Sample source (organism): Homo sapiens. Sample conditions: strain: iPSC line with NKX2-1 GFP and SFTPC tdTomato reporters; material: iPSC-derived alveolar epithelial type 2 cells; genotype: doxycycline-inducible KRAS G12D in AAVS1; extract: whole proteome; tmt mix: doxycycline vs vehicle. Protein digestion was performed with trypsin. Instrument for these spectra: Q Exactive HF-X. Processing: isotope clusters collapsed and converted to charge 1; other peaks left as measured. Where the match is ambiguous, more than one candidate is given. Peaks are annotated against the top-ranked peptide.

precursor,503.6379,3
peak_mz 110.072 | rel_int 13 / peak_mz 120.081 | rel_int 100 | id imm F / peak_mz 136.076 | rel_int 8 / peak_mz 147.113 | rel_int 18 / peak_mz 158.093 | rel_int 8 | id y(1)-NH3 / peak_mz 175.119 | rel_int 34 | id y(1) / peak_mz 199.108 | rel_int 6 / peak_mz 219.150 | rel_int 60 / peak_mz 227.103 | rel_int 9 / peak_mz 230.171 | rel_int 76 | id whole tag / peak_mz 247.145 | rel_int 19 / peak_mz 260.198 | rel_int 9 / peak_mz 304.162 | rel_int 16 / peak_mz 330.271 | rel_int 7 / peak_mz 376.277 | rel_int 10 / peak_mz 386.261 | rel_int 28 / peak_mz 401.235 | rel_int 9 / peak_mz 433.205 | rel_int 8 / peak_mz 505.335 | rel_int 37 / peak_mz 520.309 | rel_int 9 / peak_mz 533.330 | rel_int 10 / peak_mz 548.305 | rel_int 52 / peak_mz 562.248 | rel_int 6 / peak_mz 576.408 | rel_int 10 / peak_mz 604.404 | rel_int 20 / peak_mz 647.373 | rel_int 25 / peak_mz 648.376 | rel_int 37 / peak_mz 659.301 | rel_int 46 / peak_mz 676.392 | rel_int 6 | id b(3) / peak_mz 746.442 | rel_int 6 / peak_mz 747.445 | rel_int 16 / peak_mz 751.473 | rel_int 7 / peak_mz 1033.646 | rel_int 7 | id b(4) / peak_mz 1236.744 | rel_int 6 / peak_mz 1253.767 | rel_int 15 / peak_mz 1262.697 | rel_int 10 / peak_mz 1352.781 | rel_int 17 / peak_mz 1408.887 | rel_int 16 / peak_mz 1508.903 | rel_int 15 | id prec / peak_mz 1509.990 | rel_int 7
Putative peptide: [TMT6plex]-AK[Succinyl]FK[TMT6plex]FPGR, probability 35%
Observed mass: 1507.892 Da